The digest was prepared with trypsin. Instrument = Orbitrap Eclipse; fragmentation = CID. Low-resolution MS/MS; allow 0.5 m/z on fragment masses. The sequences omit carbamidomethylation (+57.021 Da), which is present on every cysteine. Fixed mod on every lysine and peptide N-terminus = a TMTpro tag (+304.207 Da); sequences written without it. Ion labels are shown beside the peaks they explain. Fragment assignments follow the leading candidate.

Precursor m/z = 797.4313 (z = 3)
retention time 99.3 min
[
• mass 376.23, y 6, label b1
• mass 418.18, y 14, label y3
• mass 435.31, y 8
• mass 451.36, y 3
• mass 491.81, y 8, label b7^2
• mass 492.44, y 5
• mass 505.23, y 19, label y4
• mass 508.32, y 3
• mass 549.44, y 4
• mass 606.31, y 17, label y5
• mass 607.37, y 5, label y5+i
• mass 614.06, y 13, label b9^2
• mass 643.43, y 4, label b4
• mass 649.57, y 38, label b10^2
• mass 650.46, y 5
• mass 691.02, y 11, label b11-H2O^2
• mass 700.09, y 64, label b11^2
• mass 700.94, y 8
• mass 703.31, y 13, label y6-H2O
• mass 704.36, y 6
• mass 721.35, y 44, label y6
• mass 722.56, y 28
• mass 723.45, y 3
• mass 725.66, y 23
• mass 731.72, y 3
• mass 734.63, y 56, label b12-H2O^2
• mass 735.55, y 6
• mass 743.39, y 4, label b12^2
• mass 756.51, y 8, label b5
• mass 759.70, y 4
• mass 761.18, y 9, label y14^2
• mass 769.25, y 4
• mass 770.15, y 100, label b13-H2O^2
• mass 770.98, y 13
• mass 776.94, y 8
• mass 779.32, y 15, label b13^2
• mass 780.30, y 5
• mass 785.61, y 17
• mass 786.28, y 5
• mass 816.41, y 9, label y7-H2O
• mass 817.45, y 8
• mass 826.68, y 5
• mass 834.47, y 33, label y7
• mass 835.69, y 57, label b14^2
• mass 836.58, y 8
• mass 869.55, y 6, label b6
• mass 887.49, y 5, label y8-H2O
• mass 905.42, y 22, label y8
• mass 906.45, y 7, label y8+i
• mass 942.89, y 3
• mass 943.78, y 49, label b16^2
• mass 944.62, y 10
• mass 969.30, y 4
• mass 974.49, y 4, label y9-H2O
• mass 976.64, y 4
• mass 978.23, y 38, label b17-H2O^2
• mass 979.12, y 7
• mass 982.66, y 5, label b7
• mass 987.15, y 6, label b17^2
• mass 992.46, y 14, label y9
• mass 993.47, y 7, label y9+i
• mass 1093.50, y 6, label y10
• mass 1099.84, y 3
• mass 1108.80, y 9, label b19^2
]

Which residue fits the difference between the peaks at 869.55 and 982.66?
Observed 113.11, residue mass 113.08, matched to leucine or isoleucine (L/I).

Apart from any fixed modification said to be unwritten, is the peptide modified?
Nope.

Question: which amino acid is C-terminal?
Arginine, symbol R.

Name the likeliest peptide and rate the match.
APGIILLDEATSALDTSNER, probability 0.99

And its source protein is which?
ATP-binding cassette sub-family B member 6 (ABCB6, Q9NP58), residues 744 to 763.

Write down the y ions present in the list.
y3, y4, y5, y6, y7, y8, y9, y10 and y14.

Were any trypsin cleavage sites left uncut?
It has none.